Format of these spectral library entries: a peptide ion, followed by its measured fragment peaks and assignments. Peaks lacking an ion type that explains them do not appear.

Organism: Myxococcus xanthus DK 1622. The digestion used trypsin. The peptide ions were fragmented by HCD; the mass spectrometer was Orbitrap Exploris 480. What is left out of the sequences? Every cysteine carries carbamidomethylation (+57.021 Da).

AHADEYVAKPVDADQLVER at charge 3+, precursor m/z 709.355
{280.1405, 20} b3
{395.1680, 8} b4
{479.1797, 6} internal ADEY
{524.2090, 11} b5
{571.2959, 44} y10²⁺
{635.3440, 11} y11²⁺
{644.3724, 15} y5
{685.6782, 19} y18³⁺
{687.2726, 23} b6
{759.4012, 8} y6
{786.3431, 34} b7
{801.9302, 6} y14²⁺
{802.4268, 6} y14²⁺ isotope
{830.4335, 15} y7
{857.3787, 34} b8
{866.4468, 7} y15²⁺
{923.9633, 14} y16²⁺
{945.4638, 33} y8
{959.4818, 52} y17²⁺
{985.4734, 7} b9
{1044.5300, 11} y9
{1141.5853, 100} y10
{1340.7074, 7} y12
How sure: 99%

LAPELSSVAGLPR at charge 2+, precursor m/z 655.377
{255.1465, 2} y2-NH3
{272.1720, 11} y2
{340.1870, 18} internal PEL
{411.2255, 3} b4
{427.2188, 7} internal PELS
{442.2776, 12} y4
{513.3145, 21} y5
{554.3123, 10} y11-H2O²⁺
{563.3172, 100} y11²⁺
{598.8375, 5} y12²⁺
{612.3836, 10} y6
{699.4155, 19} y7
{786.4467, 42} y8
{899.5322, 42} y9
{1028.5731, 13} y10
{1125.6281, 18} y11
How sure: 99%

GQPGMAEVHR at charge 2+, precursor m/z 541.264
{286.1226, 4} internal PGM
{411.2517, 3} y3
{448.7248, 100} y8²⁺
{504.2425, 5} y9-NH3²⁺
{532.7503, 4} parent-NH3²⁺
{611.3290, 12} y5
{742.3693, 7} y6
{799.3862, 18} y7
{879.4155, 3} y8-NH3
{896.4409, 60} y8
How sure: 99%

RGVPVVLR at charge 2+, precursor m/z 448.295
{271.1764, 22} y2-NH3
{313.1935, 14} b3
{439.7824, 100} parent-NH3²⁺
{509.3194, 23} b5
{583.3926, 27} y5
{608.3875, 41} b6
{693.4781, 27} a7
{721.4744, 34} b7
{739.4857, 28} y7
How sure: 95%

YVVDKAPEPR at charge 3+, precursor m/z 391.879
{263.1391, 19} b2
{272.1719, 70} y2
{315.1664, 8} internal DKA
{349.2041, 24} y6²⁺
{406.7178, 22} y7²⁺
{414.2343, 26} internal VDKA
{447.2463, 12} y8-H2O²⁺
{456.2515, 49} y8²⁺
{498.2645, 100} y4
{505.7859, 22} y9²⁺
{569.3012, 53} y5
{697.3989, 14} y6
{812.4264, 22} y7
How sure: 99%

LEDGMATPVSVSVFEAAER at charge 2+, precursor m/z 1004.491
{304.0962, 6} internal DGM
{358.1615, 3} b3
{375.1337, 5} internal DGMA
{415.1835, 3} b4
{446.2374, 5} y4
{546.2222, 4} b5
{575.2792, 3} y5
{589.2668, 3} a6
{617.2612, 4} b6
{645.8378, 4} y12²⁺
{700.2982, 10} b7-H2O
{718.3078, 8} b7
{722.3480, 6} y6
{723.3604, 3} y14-NH3²⁺
{908.4477, 14} y8
{995.4805, 5} parent-H2O²⁺
{995.9838, 7} parent-NH3²⁺
{1007.5143, 6} y9
{1094.5474, 14} y10
{1193.6074, 3} y11
{1290.6705, 100} y12
{1391.7208, 22} y13
{1462.7578, 16} y14
How sure: 99%